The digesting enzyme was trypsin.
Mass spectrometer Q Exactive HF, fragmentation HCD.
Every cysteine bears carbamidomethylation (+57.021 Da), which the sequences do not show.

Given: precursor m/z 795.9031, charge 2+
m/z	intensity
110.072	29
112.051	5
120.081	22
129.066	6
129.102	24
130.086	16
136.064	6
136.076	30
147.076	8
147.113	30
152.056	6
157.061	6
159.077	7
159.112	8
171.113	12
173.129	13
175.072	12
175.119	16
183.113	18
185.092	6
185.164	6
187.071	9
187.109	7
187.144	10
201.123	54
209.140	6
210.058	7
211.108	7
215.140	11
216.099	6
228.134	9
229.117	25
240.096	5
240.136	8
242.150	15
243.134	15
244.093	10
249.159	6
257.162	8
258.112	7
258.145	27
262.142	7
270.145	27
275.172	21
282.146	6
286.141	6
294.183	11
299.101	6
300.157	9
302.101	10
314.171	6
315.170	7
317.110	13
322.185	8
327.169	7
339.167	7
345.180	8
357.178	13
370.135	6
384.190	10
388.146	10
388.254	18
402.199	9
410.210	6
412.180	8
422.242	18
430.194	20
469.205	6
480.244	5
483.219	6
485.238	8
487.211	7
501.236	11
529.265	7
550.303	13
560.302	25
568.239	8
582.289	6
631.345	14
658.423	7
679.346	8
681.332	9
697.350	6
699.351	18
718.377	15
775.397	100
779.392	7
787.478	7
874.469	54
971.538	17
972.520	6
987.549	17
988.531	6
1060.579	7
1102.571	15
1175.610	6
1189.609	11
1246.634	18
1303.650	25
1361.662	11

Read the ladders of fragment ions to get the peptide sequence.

The precursor at m/z 795.9031 with charge 2+ has a neutral mass of 1589.792 Da.

y series read C-terminus first; origin at water plus a proton (19.018):
y1 147.113: +128.095 = K
y2 275.172: +128.059 = Q
y3 388.254: +113.082 = L/I
y5 560.302: +172.048 = a gap consistent with D + G
y6 631.345: +71.043 = A
y7 718.377: +87.032 = S
y8 775.397: +57.020 = G
y9 874.469: +99.072 = V
y10 987.549: +113.080 = L/I
y11 1102.571: +115.022 = D
y12 1189.609: +87.038 = S
y13 1246.634: +57.025 = G
y14 1303.650: +57.016 = G
Step from the final y ion to the whole peptide (MH+): 287.15 = a gap consistent with M + R

Reading the b ions from the N-terminus, with a proton (1.007) as the start:
b2 175.072: +174.065 = a gap consistent with S + S
b4 345.180: +170.108 = a gap consistent with A + V, or G + L/I
b5 402.199: +57.019 = G

Joining the ladders at b 175.072 and y 1303.650: 113.08 = L/I

Sequence with mass gaps: <gap 174.065>LGGSDLVGSA<gap 172.048>LQK. Any L could be I.

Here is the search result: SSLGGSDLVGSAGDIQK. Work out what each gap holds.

Gap 174.065 -> SS (174.064)
Gap 172.048 -> GD (172.048)
Calculated mass 1589.790 Da; observed 1589.792 Da.

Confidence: almost certain, 99%
Assignments:
y1 147.113
y2 275.172
y3 388.254
y5 560.302
y6 631.345
y7 718.377
y8 775.397
y9 874.469
y10 987.549
y11 1102.571
y12 1189.609
y13 1246.634
y14 1303.650
b2 175.072
b4 345.180
b5 402.199
y1-18 129.102
y1-17 130.086
y2-18 257.162
y2-17 258.145
b2-18 157.061
b3-18 270.145
b4-18 327.169
b5-18 384.190
a2 147.076
GSA internal 216.099
LGG internal 228.134
AGD internal 244.093
GDI internal 286.141
SLGG internal 315.170
GGSD internal 317.110
DIQ internal 357.178